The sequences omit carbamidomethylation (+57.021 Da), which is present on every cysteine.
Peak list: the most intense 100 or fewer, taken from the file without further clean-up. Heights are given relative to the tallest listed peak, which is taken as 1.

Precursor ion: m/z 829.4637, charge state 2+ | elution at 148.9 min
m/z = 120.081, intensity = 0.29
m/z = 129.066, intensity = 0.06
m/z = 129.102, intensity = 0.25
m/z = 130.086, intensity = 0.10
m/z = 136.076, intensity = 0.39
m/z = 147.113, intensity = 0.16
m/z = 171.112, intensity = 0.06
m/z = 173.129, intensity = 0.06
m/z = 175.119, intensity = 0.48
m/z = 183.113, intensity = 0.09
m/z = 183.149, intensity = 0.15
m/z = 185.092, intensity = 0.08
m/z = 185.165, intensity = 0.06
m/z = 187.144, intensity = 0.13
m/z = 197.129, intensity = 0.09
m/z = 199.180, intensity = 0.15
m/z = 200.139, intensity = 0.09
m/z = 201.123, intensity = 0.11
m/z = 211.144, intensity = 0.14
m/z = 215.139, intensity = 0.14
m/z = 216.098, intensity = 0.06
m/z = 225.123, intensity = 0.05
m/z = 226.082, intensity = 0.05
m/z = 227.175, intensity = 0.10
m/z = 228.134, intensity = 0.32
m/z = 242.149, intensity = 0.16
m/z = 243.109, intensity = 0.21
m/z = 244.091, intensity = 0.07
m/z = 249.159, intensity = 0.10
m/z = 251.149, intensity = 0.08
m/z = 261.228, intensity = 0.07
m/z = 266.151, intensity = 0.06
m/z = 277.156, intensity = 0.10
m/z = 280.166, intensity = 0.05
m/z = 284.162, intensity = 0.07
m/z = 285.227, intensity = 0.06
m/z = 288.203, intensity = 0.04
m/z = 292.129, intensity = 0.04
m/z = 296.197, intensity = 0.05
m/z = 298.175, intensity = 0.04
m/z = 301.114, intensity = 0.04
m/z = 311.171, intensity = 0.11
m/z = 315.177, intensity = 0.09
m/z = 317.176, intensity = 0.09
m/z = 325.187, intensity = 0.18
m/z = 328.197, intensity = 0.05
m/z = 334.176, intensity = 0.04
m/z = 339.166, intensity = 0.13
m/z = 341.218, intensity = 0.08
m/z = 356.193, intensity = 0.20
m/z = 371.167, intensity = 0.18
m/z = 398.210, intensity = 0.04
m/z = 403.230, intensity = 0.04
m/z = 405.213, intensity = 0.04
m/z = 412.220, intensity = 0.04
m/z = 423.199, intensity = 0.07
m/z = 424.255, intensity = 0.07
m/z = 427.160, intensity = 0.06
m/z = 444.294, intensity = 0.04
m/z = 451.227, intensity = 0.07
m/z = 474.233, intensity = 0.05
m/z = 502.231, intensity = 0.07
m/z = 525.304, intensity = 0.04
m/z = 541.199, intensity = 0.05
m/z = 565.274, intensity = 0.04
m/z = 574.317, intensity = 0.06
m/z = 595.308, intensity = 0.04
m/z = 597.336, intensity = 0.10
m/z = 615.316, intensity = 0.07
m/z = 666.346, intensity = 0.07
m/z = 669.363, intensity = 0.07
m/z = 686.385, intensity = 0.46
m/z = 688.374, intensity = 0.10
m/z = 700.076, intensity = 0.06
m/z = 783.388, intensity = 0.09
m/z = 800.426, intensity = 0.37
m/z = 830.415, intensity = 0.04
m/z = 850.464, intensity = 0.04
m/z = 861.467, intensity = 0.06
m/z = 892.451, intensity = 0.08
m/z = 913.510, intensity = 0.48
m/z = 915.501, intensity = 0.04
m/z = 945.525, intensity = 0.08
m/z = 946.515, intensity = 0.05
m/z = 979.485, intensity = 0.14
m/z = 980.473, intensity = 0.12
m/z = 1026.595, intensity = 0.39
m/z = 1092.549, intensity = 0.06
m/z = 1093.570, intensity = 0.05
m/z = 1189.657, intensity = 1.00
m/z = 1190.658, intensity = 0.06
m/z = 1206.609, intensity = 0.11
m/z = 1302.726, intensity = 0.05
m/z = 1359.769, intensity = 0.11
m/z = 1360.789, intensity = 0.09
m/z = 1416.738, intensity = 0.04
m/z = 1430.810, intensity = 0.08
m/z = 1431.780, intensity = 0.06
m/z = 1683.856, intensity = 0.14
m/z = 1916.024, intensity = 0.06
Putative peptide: INAGIYLLNPSVIDR
Confidence: 0.99
Lower-ranked matches: none
Explained intensity: 54%
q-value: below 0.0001
Organism: Schistosoma mansoni
Observed mass: 1656.913 Da
Stretches of unproven order: I1-N2, P10-V12, I13-D14
Annotated peaks:
1189.657: y10
175.119: y1
913.510: y8
686.385: y6
136.076: Imm-Y
1026.595: y9
800.426: y7
228.134: b2
243.109: int. NAG
356.193: b4
325.187: int. LNP
242.149: int. AGI
199.180: int. LL-CO
339.166: b4-NH3
1359.769: y12
227.175: int. LL
277.156: int. IY
249.159: int. IY-CO
200.139: a2
1430.810: y13
185.092: int. PS
341.218: int. LLN
615.316: b6-NH3
669.363: y6-NH3
284.162: int. PSV
1190.658: y10 M+1
171.112: int. GI
266.151: int. PSV-H2O
129.066: int. AG
328.197: a4
334.176: int. GIY
403.230: y3
412.220: int. LNPS
405.213: int. AGIY

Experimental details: This one is from Schistosoma mansoni. Conditions of this sample: material: male head; time: adult, 45 days after mouse infection; sex: male. Proteolysis was carried out with trypsin.